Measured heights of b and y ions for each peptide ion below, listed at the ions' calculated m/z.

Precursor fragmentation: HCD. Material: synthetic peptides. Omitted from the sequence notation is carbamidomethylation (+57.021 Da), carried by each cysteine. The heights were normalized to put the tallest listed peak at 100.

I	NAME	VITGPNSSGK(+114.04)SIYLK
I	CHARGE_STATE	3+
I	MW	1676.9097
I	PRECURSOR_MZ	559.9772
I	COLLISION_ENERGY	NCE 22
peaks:
	(147.113 1) = y1
	(213.160 14) = b2
	(314.207 1) = b3
	(423.260 1) = y3
	(623.376 1) = y5
	(654.351 8) = y11 2+
	(682.862 11) = y12 2+
	(733.386 100) = y13 2+
	(766.409 1) = b14 2+
	(789.928 7) = y14 2+
	(922.536 1) = y7

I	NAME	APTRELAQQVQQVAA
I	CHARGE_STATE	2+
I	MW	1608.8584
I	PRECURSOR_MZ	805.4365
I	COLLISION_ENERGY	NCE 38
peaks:
	(161.092 15) = y2
	(169.097 3) = b2
	(260.160 5) = y3
	(270.145 2) = b3
	(370.208 15) = b7 2+
	(388.219 2) = y4
	(426.246 12) = b4
	(434.238 36) = b8 2+
	(498.267 79) = b9 2+
	(516.278 2) = y5
	(547.801 19) = b10 2+
	(555.289 20) = b5
	(611.831 11) = b11 2+
	(668.373 42) = b6
	(675.860 11) = b12 2+
	(725.394 2) = b13 2+
	(739.410 58) = b7
	(867.468 88) = b8
	(995.527 100) = b9
	(1094.595 63) = b10
	(1222.654 48) = b11
	(1350.712 11) = b12

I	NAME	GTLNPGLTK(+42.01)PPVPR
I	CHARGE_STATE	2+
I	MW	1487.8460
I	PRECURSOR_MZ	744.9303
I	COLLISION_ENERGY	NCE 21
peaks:
	(159.076 2) = b2
	(272.172 12) = y2
	(386.203 31) = b4
	(468.293 2) = y4
	(483.256 4) = b5
	(540.278 2) = b6
	(552.332 100) = y10 2+
	(565.346 61) = y5
	(609.348 33) = b12 2+
	(653.362 15) = b7
	(665.896 6) = y12 2+
	(735.451 17) = y6
	(754.409 7) = b8
	(836.499 39) = y7
	(924.515 23) = b9
	(949.583 7) = y8
	(1006.604 11) = y9
	(1103.657 89) = y10
	(1217.700 11) = y11

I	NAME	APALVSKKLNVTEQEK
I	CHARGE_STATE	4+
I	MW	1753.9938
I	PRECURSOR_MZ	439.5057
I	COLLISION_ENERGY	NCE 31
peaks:
	(147.113 81) = y1
	(169.097 66) = b2
	(240.134 18) = b3
	(276.155 12) = y2
	(317.656 4) = y5 2+
	(353.218 5) = b4
	(404.214 14) = y3
	(505.963 12) = y13 3+
	(529.642 22) = y14 3+
	(533.257 38) = y4
	(544.801 14) = y9 2+
	(561.993 100) = y15 3+
	(608.848 15) = y10 2+
	(634.304 55) = y5
	(652.364 39) = y11 2+
	(701.899 46) = y12 2+
	(733.373 11) = y6
	(758.441 35) = y13 2+
	(793.959 35) = y14 2+
	(847.416 11) = y7
	(960.500 10) = y8
	(1088.595 5) = y9

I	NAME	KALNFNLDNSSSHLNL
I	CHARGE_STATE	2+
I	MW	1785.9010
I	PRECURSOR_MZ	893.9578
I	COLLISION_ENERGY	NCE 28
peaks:
	(200.139 8) = b2
	(246.145 5) = y2
	(313.223 16) = b3
	(359.229 4) = y3
	(427.266 4) = b4
	(496.288 21) = y4
	(559.285 3) = b10 2+
	(574.335 12) = b5
	(583.320 10) = y5
	(670.352 7) = y6
	(688.378 7) = b6
	(714.847 100) = b13 2+
	(757.384 43) = y7
	(771.389 79) = b14 2+
	(801.462 11) = b7
	(828.410 84) = b15 2+
	(871.427 34) = y8
	(916.489 20) = b8
	(986.454 20) = y9
	(1030.532 5) = b9
	(1099.538 14) = y10
	(1117.564 4) = b10
	(1204.596 6) = b11
	(1213.581 17) = y11
	(1291.628 18) = b12
	(1360.649 9) = y12
	(1428.687 3) = b13
	(1474.692 7) = y13

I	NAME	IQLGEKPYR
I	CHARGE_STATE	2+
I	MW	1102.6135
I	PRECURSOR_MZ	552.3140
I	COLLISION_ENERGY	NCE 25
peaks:
	(175.119 5) = y1
	(242.150 85) = b2
	(355.234 15) = b3
	(375.201 2) = y6 2+
	(412.255 2) = b4
	(431.743 59) = y7 2+
	(435.235 19) = y3
	(495.772 49) = y8 2+
	(541.298 7) = b5
	(563.330 19) = y4
	(669.393 3) = b6
	(692.373 7) = y5
	(749.394 53) = y6
	(862.478 100) = y7
	(929.509 2) = b8
	(990.537 4) = y8

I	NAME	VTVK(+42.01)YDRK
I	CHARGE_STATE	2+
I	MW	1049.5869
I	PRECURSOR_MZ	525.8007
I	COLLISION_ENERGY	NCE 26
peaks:
	(147.113 25) = y1
	(201.123 32) = b2
	(303.214 30) = y2
	(376.208 12) = y5 2+
	(418.241 13) = y3
	(425.743 82) = y6 2+
	(452.748 3) = b7 2+
	(470.297 10) = b4
	(476.267 100) = y7 2+
	(581.304 41) = y4
	(748.388 10) = b6
	(751.410 58) = y5
	(850.478 63) = y6
	(904.489 9) = b7
	(951.526 14) = y7